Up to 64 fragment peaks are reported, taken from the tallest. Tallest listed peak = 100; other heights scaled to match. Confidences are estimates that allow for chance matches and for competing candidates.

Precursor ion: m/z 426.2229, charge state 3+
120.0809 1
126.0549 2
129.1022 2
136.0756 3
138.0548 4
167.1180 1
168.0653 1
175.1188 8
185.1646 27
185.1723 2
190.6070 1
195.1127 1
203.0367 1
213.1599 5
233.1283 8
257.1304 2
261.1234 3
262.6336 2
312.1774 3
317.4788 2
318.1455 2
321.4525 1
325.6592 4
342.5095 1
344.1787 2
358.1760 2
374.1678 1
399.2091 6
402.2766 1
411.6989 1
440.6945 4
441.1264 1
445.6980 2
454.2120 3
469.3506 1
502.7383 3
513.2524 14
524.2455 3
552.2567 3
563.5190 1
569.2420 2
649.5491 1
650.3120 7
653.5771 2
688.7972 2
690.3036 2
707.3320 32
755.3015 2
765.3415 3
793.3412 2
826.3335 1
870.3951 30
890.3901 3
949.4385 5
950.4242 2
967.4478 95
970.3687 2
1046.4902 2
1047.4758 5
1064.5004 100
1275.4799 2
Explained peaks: 175.1188 is y1, 312.1774 is y2, 399.2091 is y3, 513.2524 is y4, 257.1304 is y4++, 650.3120 is y5, 325.6592 is y5++, 707.3320 is y6, 870.3951 is y7, 967.4478 is y8, 1064.5004 is y9, 213.1599 is b2, 690.3036 is y6-NH3, 949.4385 is y8-H2O, 950.4242 is y8-NH3, 1046.4902 is y9-H2O, 1047.4758 is y9-NH3, 524.2455 is y9-NH3++, 185.1646 is a2, 167.1180 is int(PP-CO), 195.1127 is int(PP), 233.1283 is int(PY-CO), 261.1234 is int(PY), 318.1455 is int(PYG), 358.1760 is int(PPY), 552.2567 is int(PPYGH), 569.2420 is int(PYGHN), 136.0756 is Y immonium
Proposed peptide: VIPPYGHNSHR (prob. 0.99)
Formula: C57H85N19O15
Intensity explained: 86%
Backbone bonds with an ion: 9 of 10

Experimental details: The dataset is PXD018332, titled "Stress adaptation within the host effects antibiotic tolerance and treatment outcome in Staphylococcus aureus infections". Sample source (organism): Staphylococcus aureus. The study asks how host-mediated stress (acidic pH, neutrophils, murine abscesses) and antibiotic treatment promote antibiotic-tolerant persisters in Staphylococcus aureus. Proteomics of insoluble protein fractions was used to link protein aggregation with dormancy and regrowth. The sample: extract: insoluble protein fraction, trypsin digest. Digestion was done with trypsin. Analysis was carried out on Q Exactive.